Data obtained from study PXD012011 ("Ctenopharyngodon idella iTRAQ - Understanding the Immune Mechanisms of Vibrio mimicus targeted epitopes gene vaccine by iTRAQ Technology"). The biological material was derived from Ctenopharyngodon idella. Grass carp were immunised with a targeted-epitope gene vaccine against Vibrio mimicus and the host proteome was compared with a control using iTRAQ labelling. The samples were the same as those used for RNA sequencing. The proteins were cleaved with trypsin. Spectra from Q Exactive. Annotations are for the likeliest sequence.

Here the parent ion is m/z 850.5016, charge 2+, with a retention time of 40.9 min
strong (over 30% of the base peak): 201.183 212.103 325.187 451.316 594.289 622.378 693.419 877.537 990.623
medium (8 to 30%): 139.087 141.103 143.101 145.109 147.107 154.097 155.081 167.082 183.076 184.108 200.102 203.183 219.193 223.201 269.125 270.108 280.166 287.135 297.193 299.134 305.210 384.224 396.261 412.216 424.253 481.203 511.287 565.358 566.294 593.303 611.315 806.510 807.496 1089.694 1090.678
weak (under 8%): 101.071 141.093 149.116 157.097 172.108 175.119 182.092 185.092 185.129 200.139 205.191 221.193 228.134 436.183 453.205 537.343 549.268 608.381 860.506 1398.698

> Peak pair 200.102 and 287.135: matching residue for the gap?
They sit 87.033 apart, and that matches serine (S) (residue mass 87.032).

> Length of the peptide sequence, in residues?
It contains 14 residues.

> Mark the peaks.
451.316 is y_1 +K(+304.21); 565.358 is y_2 +N; 622.378 is y_3 +G; 693.419 is y_4 +A; 806.510 is y_5 +L; 877.537 is y_6 +A; 990.623 is y_7 +I; 1089.694 is y_8 +V; 200.102 is b_2 +QA; 287.135 is b_3 +S; 611.315 is b_6 +PNI; 860.506 is y_6-NH3; 182.092 is b_2-H2O; 183.076 is b_2-NH3; 269.125 is b_3-H2O; 270.108 is b_3-NH3; 481.203 is b_5-NH3; 593.303 is b_6-H2O; 594.289 is b_6-NH3; 101.071 is a_1; 172.108 is a_2; 157.097 is internal SP-CO; 167.082 is internal SP-H2O; 184.108 is internal PN-CO; 185.092 is internal SP; 185.129 is internal IA; 200.139 is internal NI-CO; 212.103 is internal PN; 228.134 is internal NI; 299.134 is internal SPN; 325.187 is internal PNI; 412.216 is internal SPNI; 424.253 is internal PNIV; 305.210 is whole tag

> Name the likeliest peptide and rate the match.
* QASPNIVIALAGNK(+304.21) | 99%

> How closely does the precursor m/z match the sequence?
That is an error of -2.9 ppm, since the calculated m/z is 850.5040.